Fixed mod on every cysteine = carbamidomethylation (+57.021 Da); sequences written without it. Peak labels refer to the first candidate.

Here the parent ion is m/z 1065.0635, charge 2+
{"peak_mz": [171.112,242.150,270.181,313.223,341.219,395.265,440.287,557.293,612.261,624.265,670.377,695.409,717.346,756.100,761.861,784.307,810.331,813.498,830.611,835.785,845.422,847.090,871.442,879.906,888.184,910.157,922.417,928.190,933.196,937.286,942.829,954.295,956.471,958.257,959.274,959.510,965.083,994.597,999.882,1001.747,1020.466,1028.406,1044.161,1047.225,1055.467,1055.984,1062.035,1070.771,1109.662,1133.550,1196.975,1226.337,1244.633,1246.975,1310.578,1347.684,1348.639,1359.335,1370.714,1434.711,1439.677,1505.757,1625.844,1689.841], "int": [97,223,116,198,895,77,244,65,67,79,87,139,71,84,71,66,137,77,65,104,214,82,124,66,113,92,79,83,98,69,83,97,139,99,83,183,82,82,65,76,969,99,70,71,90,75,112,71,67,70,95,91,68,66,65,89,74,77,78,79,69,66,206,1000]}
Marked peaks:
624.27  y5
810.33  y7 +GE
1020.47  y9 +PI
1133.55  y10 +I
1347.68  y12 +TL
1434.71  y13 +S
1505.76  y14 +A
1689.84  y16 +PS
845.42  y16²⁺
171.11  b2 +AV
242.15  b3 +A
341.22  b4 +V
440.29  b5 +V
695.41  b8 +PSA
1109.66  b12
956.47  y9-CH4SO
1370.71  y13-CH4SO
1625.84  y16-CH4SO
313.22  a4
270.18  int(VAV)
557.29  int(PSASTL)
Possible identities:
  AVAVVPSASTLIPIGEQM[+15.9949]DSK: secure, 99%
Formula: C92H157N23O32S | Calculated monoisotopic mass: 2128.1086 Da | Share of listed intensity explained: 59% | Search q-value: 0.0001 | Residues the ladder does not order: A1-V2, P6-S7, T10-L11, P13-I14, G15-E16, Q17-K21

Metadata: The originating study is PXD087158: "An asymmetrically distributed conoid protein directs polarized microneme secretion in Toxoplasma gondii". The sample was sourced from Toxoplasma gondii ME49. Biotinylated proteins enriched on streptavidin magnetic beads, separated by SDS-PAGE, in-gel reduced, alkylated and trypsin-digested; peptides analysed by LC-MS/MS on Orbitrap Astral and Orbitrap Eclipse. Sample conditions: extract: streptavidin enrichment of biotinylated proteins, in-gel tryptic digest. Protein digestion was performed with trypsin.